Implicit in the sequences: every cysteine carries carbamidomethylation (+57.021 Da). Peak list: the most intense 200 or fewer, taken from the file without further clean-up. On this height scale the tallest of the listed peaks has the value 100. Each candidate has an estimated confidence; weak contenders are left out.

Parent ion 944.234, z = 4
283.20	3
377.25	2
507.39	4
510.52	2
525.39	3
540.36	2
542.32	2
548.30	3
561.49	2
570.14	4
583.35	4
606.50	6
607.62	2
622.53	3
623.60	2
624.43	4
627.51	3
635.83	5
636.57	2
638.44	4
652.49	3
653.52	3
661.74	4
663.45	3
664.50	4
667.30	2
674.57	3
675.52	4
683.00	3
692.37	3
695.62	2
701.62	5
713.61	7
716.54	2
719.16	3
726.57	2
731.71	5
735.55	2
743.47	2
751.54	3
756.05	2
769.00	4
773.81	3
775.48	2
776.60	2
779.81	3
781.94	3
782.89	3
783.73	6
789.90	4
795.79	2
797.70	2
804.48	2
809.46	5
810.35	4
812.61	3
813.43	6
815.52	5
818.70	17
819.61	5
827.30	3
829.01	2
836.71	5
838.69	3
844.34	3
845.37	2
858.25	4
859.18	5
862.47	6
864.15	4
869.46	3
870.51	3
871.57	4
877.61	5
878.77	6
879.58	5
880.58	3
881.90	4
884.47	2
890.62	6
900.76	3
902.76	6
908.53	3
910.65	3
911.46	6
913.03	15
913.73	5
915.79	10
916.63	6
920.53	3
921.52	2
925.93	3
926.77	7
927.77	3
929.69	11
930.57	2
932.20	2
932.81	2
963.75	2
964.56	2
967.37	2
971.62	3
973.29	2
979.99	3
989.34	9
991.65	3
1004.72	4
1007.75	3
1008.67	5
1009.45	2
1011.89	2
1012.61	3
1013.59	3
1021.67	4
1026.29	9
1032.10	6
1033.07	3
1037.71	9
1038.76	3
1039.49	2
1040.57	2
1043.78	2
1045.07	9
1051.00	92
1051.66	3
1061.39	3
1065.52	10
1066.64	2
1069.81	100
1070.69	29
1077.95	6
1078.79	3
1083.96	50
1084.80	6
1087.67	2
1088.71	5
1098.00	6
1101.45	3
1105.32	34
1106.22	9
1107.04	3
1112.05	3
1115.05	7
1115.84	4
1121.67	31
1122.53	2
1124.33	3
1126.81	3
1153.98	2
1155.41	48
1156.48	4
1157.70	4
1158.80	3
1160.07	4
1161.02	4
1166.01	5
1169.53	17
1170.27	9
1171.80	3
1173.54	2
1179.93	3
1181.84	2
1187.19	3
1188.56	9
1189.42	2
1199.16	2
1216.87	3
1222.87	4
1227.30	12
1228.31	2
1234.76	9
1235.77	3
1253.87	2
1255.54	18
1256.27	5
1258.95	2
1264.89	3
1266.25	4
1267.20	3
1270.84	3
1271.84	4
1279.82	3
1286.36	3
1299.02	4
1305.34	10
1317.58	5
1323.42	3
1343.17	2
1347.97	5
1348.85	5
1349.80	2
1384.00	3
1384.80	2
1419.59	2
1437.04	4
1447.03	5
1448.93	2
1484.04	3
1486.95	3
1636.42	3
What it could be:
#1 GGPVTLVGQEVKVGDQAPDFTVLTN[+0.9840]SLEEKSLADMK [0.55]
#2 GGPVTLVGQEVKVGDQ[+0.9840]APDFTVLTNSLEEKSLADMK [0.20]
Same sequence; the site is what is uncertain.
Peak annotations for the first candidate:
b6	525.39
b7	624.43
b9	809.46
b17^2 or y22^3	818.70
y27^3 or b20-H2O^2	989.34
y28-H2O^3 or y28-NH3^3	1026.29
b11 or b30^3	1037.71
y29-H2O^3	1045.07
y29^3	1051.00
y19^2	1069.81
y30^3	1083.96
y20^2	1105.32
y31^3	1121.67
y21^2	1169.53
y33^3	1188.56
y22^2	1227.30
y23^2	1255.54
y24^2	1305.34

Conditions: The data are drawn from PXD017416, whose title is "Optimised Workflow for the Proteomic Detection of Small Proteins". The sample was prepared from Bacillus subtilis subsp. subtilis str. 168. Sample conditions: strain: 168 trp+; material: cells (intracellular proteins); extract: Arg-C digest; method: LTQ Orbitrap Elite, CID. MS/MS fragmentation: CID. The fragment scans are low resolution (about ±0.5 m/z).